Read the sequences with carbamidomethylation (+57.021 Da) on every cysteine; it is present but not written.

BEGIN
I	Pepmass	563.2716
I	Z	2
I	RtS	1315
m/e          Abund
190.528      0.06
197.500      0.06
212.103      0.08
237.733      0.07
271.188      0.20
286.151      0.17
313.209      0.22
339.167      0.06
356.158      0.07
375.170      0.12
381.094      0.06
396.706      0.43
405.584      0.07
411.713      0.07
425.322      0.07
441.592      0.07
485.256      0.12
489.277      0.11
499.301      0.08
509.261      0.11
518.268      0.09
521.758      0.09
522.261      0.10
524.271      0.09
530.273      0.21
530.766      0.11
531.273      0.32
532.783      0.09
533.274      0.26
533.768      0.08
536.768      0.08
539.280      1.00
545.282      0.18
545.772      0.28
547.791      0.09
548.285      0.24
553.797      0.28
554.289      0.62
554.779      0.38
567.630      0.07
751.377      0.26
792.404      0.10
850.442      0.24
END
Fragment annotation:
m/z 489.28: y4
m/z 751.38: y6
m/z 850.44: y7
m/z 375.17: b3
m/z 286.15: y2-H2O
m/z 212.10: b2-CH4SO
m/z 531.27: precursor-CH4SO 2+
Top candidate: M(+15.99)QVFDKGER
Probability correct: 90%
PTMs: oxidation on M1
Elemental formula: C47H76N14O16S
Precursor mass error: +0.2 ppm
Share of listed intensity explained: 17%
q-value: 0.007
Protein's organism: Chaetomium thermophilum
Precursor neutral mass: 1124.529 Da
Order taken from the database: M1-Q2, F4-D5, K6-R9

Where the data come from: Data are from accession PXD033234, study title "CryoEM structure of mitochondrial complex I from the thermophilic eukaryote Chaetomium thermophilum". Taxon: Thermochaetoides thermophila. Experimental condition: material: purified mitochondrial complex I. Proteins were cut into peptides with trypsin. The peptide ions were fragmented by HCD; the mass spectrometer was Orbitrap Fusion Lumos.